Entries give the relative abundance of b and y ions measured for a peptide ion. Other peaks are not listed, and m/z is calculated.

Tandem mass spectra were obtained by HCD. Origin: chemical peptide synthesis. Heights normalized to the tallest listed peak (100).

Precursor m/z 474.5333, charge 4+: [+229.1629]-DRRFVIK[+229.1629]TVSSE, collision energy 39
m/z: 148.060 | int: 99 | ion: y1
m/z: 219.805 | int: 4 | ion: b3 3+
m/z: 235.092 | int: 50 | ion: y2
m/z: 268.827 | int: 3 | ion: b4 3+
m/z: 301.850 | int: 6 | ion: b5 3+
m/z: 322.124 | int: 3 | ion: y3
m/z: 329.203 | int: 7 | ion: b3 2+
m/z: 339.545 | int: 6 | ion: b6 3+
m/z: 345.197 | int: 100 | ion: b1
m/z: 402.738 | int: 2 | ion: b4 2+
m/z: 452.272 | int: 8 | ion: b5 2+
m/z: 458.631 | int: 27 | ion: b7 3+
m/z: 492.313 | int: 49 | ion: b8 3+
m/z: 508.814 | int: 4 | ion: b6 2+
m/z: 517.645 | int: 2 | ion: y11 3+
m/z: 525.336 | int: 26 | ion: b9 3+
m/z: 554.347 | int: 17 | ion: b10 3+
m/z: 687.443 | int: 4 | ion: b7 2+
m/z: 737.967 | int: 2 | ion: b8 2+

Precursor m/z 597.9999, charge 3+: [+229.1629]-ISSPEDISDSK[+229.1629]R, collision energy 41
m/z: 175.119 | int: 47 | ion: y1
m/z: 266.692 | int: 2 | ion: y2 2+
m/z: 310.208 | int: 91 | ion: y3 2+
m/z: 343.254 | int: 38 | ion: b1
m/z: 367.722 | int: 7 | ion: y4 2+
m/z: 411.238 | int: 7 | ion: y5 2+
m/z: 430.286 | int: 28 | ion: b2
m/z: 467.780 | int: 100 | ion: y6 2+
m/z: 517.318 | int: 61 | ion: b3
m/z: 525.293 | int: 15 | ion: y7 2+
m/z: 589.814 | int: 3 | ion: y8 2+
m/z: 619.409 | int: 19 | ion: y3
m/z: 638.341 | int: 33 | ion: y9 2+
m/z: 681.857 | int: 13 | ion: y10 2+
m/z: 725.373 | int: 35 | ion: y11 2+
m/z: 734.436 | int: 5 | ion: y4
m/z: 743.414 | int: 19 | ion: b5
m/z: 809.440 | int: 12 | ion: b11 2+
m/z: 821.468 | int: 16 | ion: y5
m/z: 858.441 | int: 87 | ion: b6
m/z: 934.552 | int: 10 | ion: y6
m/z: 971.525 | int: 5 | ion: b7
m/z: 1049.579 | int: 6 | ion: y7
m/z: 1058.557 | int: 2 | ion: b8
m/z: 1173.584 | int: 11 | ion: b9
m/z: 1178.621 | int: 4 | ion: y8
m/z: 1260.616 | int: 1 | ion: b10
m/z: 1275.674 | int: 16 | ion: y9
m/z: 1362.706 | int: 3 | ion: y10
m/z: 1449.738 | int: 6 | ion: y11

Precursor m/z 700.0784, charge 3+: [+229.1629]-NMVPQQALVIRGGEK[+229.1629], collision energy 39
m/z: 344.213 | int: 45 | ion: b1
m/z: 376.276 | int: 26 | ion: y1
m/z: 475.254 | int: 81 | ion: b2
m/z: 550.853 | int: 3 | ion: y8 2+
m/z: 562.340 | int: 6 | ion: y3
m/z: 574.322 | int: 100 | ion: b3
m/z: 586.372 | int: 3 | ion: y9 2+
m/z: 619.361 | int: 32 | ion: y4
m/z: 650.401 | int: 6 | ion: y10 2+
m/z: 714.430 | int: 6 | ion: y11 2+
m/z: 740.437 | int: 6 | ion: b11 2+
m/z: 762.957 | int: 97 | ion: y12 2+
m/z: 799.433 | int: 10 | ion: b5
m/z: 812.491 | int: 16 | ion: y13 2+
m/z: 861.980 | int: 3 | ion: b14 2+
m/z: 878.011 | int: 10 | ion: y14 2+
m/z: 987.615 | int: 3 | ion: y7
m/z: 998.529 | int: 6 | ion: b7
m/z: 1111.613 | int: 3 | ion: b8
m/z: 1524.906 | int: 10 | ion: y12